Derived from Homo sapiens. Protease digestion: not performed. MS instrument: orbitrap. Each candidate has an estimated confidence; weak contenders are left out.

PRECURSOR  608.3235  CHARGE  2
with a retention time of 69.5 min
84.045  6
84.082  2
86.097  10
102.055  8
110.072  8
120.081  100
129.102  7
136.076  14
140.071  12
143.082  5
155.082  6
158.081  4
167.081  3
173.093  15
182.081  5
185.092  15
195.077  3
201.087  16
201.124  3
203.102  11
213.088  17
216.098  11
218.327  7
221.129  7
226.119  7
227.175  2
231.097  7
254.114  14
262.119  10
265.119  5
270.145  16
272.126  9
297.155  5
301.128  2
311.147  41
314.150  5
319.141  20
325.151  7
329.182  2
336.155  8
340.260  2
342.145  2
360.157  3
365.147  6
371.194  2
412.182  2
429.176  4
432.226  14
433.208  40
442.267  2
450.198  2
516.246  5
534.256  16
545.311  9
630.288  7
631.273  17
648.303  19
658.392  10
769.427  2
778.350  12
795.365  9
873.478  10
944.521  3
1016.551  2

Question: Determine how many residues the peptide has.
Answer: A total of 11 residues.

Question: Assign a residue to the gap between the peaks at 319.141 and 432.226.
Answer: Difference 113.085, in line with leucine or isoleucine (L/I) (residue mass 113.084).

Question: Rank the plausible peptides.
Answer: EAAASQLILYH
Probability correct: 99%
Other candidates: none in contention

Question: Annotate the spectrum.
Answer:
  319.141 y2
  432.226 y3
  545.311 y4
  658.392 y5
  873.478 y7
  944.521 y8
  201.087 b2
  272.126 b3
  301.128 y2-H2O
  769.427 y6-NH3
  254.114 b3-H2O
  325.151 b4-H2O
  412.182 b5-H2O
  102.055 a1
  173.093 a2
  329.182 internal SQL
  340.260 internal LIL
  442.267 internal SQLI
  84.045 E-H2O immonium
  86.097 L/I immonium
  110.072 H immonium
  136.076 Y immonium

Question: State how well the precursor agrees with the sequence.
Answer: The expected m/z is 608.3220, making the error +2.4 ppm.

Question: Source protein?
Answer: ATP synthase mitochondrial F1 complex assembly factor 1 (ATPAF1, Q5TC12), residues 232 to 242.

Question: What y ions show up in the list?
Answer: y2, y3, y4, y5, y7 and y8.